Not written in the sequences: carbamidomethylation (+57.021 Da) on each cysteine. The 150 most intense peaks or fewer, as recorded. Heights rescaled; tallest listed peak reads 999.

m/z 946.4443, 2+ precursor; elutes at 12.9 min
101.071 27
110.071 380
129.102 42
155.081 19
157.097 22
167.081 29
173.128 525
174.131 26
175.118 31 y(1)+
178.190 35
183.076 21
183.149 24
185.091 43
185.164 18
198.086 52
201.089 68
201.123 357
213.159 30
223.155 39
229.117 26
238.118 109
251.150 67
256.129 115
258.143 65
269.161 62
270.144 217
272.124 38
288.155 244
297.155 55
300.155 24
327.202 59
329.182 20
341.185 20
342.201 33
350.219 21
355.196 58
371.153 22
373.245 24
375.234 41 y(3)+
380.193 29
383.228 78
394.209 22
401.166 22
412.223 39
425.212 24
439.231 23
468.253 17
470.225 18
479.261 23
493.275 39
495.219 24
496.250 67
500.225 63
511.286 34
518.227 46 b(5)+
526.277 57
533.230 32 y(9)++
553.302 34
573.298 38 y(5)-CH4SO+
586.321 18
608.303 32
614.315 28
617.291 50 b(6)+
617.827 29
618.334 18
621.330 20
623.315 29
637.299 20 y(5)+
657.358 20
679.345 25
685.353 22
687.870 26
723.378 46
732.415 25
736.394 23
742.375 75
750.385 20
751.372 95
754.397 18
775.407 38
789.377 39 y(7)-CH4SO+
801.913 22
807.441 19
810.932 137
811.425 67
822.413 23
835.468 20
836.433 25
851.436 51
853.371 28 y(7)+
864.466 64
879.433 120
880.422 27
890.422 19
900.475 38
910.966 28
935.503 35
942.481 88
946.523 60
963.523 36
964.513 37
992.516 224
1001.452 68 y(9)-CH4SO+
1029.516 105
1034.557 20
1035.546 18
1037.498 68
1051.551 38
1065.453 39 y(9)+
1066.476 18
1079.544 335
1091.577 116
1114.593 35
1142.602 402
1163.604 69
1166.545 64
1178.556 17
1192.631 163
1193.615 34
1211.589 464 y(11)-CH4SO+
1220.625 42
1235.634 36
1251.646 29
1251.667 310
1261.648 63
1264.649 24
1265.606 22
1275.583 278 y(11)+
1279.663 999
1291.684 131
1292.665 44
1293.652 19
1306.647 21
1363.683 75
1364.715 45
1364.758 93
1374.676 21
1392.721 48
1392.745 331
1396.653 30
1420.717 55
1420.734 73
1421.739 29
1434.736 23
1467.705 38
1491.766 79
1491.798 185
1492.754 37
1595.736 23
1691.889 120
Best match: FDPSAVPLPDTDM(ox)DSLR
Certainty: 85%
Other candidates: nothing close
Theoretical neutral mass: 1890.8669 Da; Matched intensity: 11%; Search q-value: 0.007; Order not shown by the fragments: F1-A5, P7-L8, P9-D10, T11-D12, M13-D14, S15-L16

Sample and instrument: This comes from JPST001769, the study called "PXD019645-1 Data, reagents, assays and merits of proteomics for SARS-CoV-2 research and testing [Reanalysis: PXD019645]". Protease for the digest: trypsin. The measurements were made on Orbitrap Fusion Lumos.